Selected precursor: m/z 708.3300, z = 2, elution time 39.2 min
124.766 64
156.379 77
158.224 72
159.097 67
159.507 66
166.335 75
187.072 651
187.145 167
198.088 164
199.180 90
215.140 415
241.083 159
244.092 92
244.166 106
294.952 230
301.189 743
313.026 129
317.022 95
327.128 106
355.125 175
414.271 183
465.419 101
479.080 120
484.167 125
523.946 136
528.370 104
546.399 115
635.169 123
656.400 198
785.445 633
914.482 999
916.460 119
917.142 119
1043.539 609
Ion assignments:
244.17 → y2 +PK
301.19 → y3 +G
414.27 → y4 +L
656.40 → y6 +EL
785.45 → y7 +E
914.48 → y8 +E
1043.54 → y9 +E
187.07 → b2 +EG
244.09 → b3 +G
355.13 → b4-H2O
484.17 → b5-H2O
Ranked matches:
1) EGGEEEEELLGPK (90%)
Chemical formula: C59H94N14O26
Calculated mass: 1414.6464 Da
Precursor error: -0.7 ppm
Intensity explained: 61%
Bonds covered: 9 of 12
Protein's organism: Homo sapiens
Precursor neutral mass: 1414.645 Da
Residues whose order the peaks leave open: E1-G2, E8-L9, P12-K13

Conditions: The sample was sourced from Homo sapiens. Fragmented using HCD.